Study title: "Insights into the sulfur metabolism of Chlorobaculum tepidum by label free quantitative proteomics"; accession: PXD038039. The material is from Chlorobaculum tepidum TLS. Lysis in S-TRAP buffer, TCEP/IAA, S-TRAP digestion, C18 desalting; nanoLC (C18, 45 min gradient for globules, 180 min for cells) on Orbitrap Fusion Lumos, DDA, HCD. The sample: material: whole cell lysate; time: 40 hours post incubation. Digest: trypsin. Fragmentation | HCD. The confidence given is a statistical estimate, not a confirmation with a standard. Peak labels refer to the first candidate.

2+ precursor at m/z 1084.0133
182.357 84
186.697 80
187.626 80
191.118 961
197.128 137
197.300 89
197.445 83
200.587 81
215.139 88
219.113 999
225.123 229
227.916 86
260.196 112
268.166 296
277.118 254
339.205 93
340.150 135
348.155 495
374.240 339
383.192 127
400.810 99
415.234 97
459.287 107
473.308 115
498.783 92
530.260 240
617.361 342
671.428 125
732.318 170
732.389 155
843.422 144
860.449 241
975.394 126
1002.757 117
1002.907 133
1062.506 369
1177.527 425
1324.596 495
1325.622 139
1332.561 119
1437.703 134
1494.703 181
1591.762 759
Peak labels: 219.11 (b(2)) | 191.12 (a(2)) | 1591.76 (y(15)) | 348.16 (b(3)) | 1324.60 (y(12)) | 1177.53 (y(11)) | 1062.51 (y(10)) | 617.36 (y(6)) | 374.24 (y(3)) | 268.17 (internal-PGL) | 277.12 (internal-FE) | 860.45 (y(8)) | 530.26 (internal-PGLFD) | 1494.70 (y(14)) | 732.39 (y(7)) | 843.42 (b(8)) | 383.19 (internal-LDPG) | 473.31 (y(4)) | 260.20 (y(2)) | 415.23 (internal-PGLF)
Peptide: AFELDPGLFDSDQDSGVNIK
Probability correct: 99%
Close rivals: none found
Formula: C95H143N23O35
Calculated mass: 2166.0117 Da
Intensity explained: 73%
Bond coverage: 13 of 19
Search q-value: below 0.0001
From protein: Cell division protein FtsZ (ftsZ, Q8KGD8)
Stretches of unproven order: A1-F2, L4-D5, G7-L8, S11-D12, S15-G16, I19-K20